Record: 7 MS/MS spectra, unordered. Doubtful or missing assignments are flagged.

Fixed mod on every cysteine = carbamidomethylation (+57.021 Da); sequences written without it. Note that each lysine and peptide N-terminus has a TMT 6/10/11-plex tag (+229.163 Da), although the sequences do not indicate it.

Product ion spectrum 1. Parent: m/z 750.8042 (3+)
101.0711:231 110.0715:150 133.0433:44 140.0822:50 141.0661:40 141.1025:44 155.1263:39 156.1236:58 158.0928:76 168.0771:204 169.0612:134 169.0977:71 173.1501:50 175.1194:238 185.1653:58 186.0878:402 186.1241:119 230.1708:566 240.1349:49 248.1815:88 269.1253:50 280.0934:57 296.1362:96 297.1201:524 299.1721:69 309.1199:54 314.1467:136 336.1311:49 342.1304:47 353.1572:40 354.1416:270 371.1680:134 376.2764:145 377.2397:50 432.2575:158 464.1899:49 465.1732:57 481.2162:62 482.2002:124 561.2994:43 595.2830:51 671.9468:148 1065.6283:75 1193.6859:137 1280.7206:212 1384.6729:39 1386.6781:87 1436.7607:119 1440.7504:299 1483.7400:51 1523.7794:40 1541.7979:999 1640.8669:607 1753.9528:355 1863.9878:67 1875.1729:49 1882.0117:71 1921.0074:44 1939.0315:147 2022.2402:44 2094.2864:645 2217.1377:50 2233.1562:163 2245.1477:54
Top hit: FVVEKAEQQKK
Chance of being right: 0.60
Competing matches: none found
Labelled peaks:
y1+ +K	376.2764
b1+ +F	377.2397
immonium Q	101.0711
whole tag	230.1708

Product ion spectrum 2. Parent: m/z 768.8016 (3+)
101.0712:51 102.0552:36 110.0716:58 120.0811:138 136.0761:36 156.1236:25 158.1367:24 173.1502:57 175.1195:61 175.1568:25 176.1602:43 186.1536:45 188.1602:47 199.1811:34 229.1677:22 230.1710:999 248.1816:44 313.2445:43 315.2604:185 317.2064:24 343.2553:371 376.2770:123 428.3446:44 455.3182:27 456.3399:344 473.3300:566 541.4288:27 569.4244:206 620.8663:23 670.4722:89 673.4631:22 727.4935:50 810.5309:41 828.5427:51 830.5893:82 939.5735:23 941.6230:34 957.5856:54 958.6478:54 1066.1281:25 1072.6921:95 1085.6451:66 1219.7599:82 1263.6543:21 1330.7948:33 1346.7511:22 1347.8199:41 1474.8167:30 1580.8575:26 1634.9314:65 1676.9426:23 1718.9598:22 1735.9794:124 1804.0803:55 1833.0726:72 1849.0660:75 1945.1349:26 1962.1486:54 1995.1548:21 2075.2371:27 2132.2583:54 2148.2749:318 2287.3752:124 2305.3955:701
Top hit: LLITGTEQFNQKPK
Chance of being right: 0.99
Competing matches: none found
Source protein: Golgi-specific brefeldin A-resistance guanine nucleotide exchange factor 1 (GBF1, Q92538)
Protein positions: 703-716
Species: Homo sapiens
Residues whose order the peaks leave open: none
Labelled peaks:
y1+ +K	376.2770
y2+ +P	473.3300
y3+ +K	830.5893
y4+ +Q	958.6478
y5+ +N	1072.6921
y6+ +F	1219.7599
y7+ +Q	1347.8199
y10+ +GTE	1634.9314
y11+ +T	1735.9794
y12+ +I	1849.0660
y13+ +L	1962.1486
b1+ +L	343.2553
b2+ +L	456.3399
b3+ +I	569.4244
b4+ +T	670.4722
b5+ +G	727.4935
b6+ +T	828.5427
b7+ +E	957.5856
b8+ +Q	1085.6451
b10+ +FN	1346.7511
b11+ +Q	1474.8167
y2-H2O+	455.3182
y4-NH3+	941.6230
y7-NH3+	1330.7948
y11-NH3+	1718.9598
y13-NH3+	1945.1349
b6-H2O+	810.5309
b7-H2O+	939.5735
a1+	315.2604
a2+	428.3446
a3+	541.4288
immonium Q	101.0712
immonium E	102.0552
immonium F	120.0811
whole tag	230.1710

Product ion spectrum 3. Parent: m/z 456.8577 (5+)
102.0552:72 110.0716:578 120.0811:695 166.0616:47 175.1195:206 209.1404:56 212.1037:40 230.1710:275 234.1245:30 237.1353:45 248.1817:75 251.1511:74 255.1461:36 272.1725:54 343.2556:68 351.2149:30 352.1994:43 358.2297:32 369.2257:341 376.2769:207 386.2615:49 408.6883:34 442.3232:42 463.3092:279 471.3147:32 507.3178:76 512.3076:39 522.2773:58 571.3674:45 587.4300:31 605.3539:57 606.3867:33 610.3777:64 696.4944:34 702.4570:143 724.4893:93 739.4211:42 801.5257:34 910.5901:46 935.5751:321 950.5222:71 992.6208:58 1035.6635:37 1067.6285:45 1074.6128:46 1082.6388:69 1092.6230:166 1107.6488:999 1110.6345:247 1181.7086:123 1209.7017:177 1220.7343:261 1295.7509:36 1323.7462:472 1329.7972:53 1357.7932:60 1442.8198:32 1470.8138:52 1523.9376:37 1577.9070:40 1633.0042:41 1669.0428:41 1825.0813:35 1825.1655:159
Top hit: KHPDSSVNFAEFSK
Chance of being right: 0.99
Competing matches: none found
Source protein: High mobility group protein B2 (HMGB2, P26583)
Protein positions: 30-43
Species: Homo sapiens
Residues whose order the peaks leave open: P3-S5
Labelled peaks:
y1+ +K	376.2769
y2+ +S	463.3092
y3+ +F	610.3777
y4+ +E	739.4211
b1+ +K	587.4300
b2+ +H	724.4893
b5++ +PDS	512.3076
b6+ +S	1110.6345
b7+ +V	1209.7017
b7++	605.3539
b8+ +N	1323.7462
b9+ +F	1470.8138
b6-H2O+	1092.6230
a2+	696.4944
a6+	1082.6388
a7+	1181.7086
a8+	1295.7509
a9+	1442.8198
immonium E	102.0552
immonium H	110.0716
immonium F	120.0811
whole tag	230.1710

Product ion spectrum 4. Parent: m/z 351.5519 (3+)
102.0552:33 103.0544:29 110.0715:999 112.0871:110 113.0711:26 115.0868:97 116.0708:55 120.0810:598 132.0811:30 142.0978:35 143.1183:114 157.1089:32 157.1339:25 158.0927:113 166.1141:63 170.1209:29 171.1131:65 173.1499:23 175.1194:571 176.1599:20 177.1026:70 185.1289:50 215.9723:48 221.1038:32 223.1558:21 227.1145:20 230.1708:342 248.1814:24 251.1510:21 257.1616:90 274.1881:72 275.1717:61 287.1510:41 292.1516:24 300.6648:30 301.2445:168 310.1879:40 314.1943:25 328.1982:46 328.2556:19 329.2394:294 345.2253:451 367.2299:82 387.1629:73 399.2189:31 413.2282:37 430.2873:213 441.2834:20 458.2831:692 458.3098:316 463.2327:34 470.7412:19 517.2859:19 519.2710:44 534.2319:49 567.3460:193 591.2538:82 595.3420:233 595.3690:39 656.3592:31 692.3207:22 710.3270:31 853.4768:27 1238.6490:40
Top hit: VEHLAVR
Chance of being right: 0.99
Competing matches: none found
Residues whose order the peaks leave open: none
Labelled peaks:
y1+ +R	175.1194
y2+ +V	274.1881
y3+ +A	345.2253
y4+ +L	458.3098
y5+ +H	595.3690
b1+ +V	329.2394
b2+ +E	458.2831
b3+ +H	595.3420
y1-H2O+	157.1089
y1-NH3+	158.0927
y2-NH3+	257.1616
y3-NH3+	328.1982
y4-NH3+	441.2834
a1+	301.2445
a2+	430.2873
a3+	567.3460
int. AV-CO	143.1183
int. LA-CO	157.1339
int. AV	171.1131
int. LA	185.1289
int. HL-CO	223.1558
int. HL	251.1510
immonium E	102.0552
immonium H	110.0715
immonium R-NH3	112.0871
whole tag	230.1708

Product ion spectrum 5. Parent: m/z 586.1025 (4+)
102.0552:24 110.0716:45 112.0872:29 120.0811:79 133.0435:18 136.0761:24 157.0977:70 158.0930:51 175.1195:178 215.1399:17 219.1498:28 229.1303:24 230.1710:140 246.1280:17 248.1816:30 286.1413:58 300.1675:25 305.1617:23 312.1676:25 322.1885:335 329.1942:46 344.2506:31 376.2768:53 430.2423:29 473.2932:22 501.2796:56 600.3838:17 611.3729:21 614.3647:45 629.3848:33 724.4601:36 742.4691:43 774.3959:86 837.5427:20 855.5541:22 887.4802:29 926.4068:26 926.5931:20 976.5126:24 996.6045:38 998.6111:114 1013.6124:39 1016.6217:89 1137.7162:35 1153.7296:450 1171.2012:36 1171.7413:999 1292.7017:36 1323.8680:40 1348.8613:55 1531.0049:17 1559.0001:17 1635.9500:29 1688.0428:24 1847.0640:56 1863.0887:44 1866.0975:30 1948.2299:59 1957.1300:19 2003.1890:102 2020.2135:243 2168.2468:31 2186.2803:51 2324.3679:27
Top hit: RPIKGAAGRPLELSDFR
Chance of being right: 0.60
Competing matches: none found
Labelled peaks:
y1+ +R	175.1195
y2+ +F	322.1885
y8+	976.5126
b15+	2020.2135
y1-NH3+	158.0930
y2-NH3+	305.1617
b9-NH3+	1348.8613
b11-NH3+	1559.0001
b12-NH3+	1688.0428
b15-NH3+	2003.1890
parent++	1171.2012
immonium E	102.0552
immonium R-NH3	112.0872
immonium F	120.0811
whole tag	230.1710

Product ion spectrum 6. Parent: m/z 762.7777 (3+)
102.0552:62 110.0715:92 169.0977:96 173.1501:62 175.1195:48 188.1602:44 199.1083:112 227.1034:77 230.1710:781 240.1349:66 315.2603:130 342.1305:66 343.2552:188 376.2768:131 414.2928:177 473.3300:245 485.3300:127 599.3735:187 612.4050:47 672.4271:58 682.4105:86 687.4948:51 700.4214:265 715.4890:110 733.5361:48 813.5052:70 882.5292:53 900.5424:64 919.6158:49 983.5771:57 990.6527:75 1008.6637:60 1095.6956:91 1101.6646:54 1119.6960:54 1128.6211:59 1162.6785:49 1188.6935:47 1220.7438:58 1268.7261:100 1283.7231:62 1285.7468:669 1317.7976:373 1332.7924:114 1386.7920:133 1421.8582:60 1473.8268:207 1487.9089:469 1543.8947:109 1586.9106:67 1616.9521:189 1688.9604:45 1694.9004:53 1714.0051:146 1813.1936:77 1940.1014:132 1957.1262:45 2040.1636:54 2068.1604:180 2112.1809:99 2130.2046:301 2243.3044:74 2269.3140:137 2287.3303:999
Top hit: LAANTLSTPSGSSLQRPK
Chance of being right: 0.99
Competing matches: none found
Source protein: Biorientation of chromosomes in cell division protein 1-like 1 (BOD1L1, Q8NFC6)
Protein positions: 1089-1106
Species: Homo sapiens
Residues whose order the peaks leave open: G11-R16
Labelled peaks:
y1+ +K	376.2768
y2+ +P	473.3300
y8+	1101.6646
y9+ +S	1188.6935
y10+ +P	1285.7468
y11+ +T	1386.7920
y12+ +S	1473.8268
y13+ +L	1586.9106
b1+ +L	343.2552
b2+ +A	414.2928
b3+ +A	485.3300
b4+ +N	599.3735
b5+ +T	700.4214
b6+ +L	813.5052
b7+ +S	900.5424
y3-NH3+	612.4050
y10-NH3+	1268.7261
b5-H2O+	682.4105
b7-H2O+	882.5292
b8-H2O+	983.5771
a1+	315.2603
a5+	672.4271
whole tag	230.1710

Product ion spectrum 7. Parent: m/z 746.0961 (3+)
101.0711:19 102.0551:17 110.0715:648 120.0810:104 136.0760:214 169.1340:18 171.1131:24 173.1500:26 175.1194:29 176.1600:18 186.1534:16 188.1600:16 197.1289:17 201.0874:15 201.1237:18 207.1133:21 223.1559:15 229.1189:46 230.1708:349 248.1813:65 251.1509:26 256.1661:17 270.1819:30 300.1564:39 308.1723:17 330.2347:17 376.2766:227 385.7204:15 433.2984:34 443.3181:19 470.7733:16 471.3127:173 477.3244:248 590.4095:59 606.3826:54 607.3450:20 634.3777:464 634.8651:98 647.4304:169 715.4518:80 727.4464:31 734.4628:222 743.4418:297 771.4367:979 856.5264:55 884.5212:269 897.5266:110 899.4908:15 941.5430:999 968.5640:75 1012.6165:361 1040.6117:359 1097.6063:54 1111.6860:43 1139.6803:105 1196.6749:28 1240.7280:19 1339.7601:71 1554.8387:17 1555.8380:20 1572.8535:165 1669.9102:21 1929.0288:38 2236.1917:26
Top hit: QLYHLGVVEAYSGLTK
Chance of being right: 0.99
Competing matches: none found
Source protein: ATP-dependent RNA helicase A (DHX9, Q08211)
Protein positions: 249-264
Species: Homo sapiens
Residues whose order the peaks leave open: Q1-L2
Labelled peaks:
y1+ +K	376.2766
y2+ +T	477.3244
y3+ +L	590.4095
y4+ +G	647.4304
y5+ +S	734.4628
y6+ +Y	897.5266
y7+ +A	968.5640
y8+ +E	1097.6063
y9+ +V	1196.6749
b2+ +QL	471.3127
b3+ +Y	634.3777
b4+ +H	771.4367
b5+ +L	884.5212
b6+ +G	941.5430
b7+ +V	1040.6117
b8+ +V	1139.6803
b9++ +E	634.8651
b10+ +A	1339.7601
a1+	330.2347
a2+	443.3181
a3+	606.3826
a4+	743.4418
a5+	856.5264
a7+	1012.6165
a8+	1111.6860
int. LG	171.1131
int. EA	201.0874
int. VE-CO	201.1237
int. HL-CO	223.1559
int. VE	229.1189
int. HL	251.1509
int. GVV	256.1661
int. LGV	270.1819
int. VEA	300.1564
int. HLG	308.1723
immonium Q	101.0711
immonium E	102.0551
immonium H	110.0715
immonium Y	136.0760
whole tag	230.1708

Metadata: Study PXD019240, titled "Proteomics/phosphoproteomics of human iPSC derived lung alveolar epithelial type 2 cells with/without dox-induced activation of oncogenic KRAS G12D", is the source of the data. The material is from Homo sapiens. Peptides were produced with trypsin as the protease. Instrument: Q Exactive HF-X. Where isotope peaks gave a fragment's charge, it was converted to its singly charged m/z.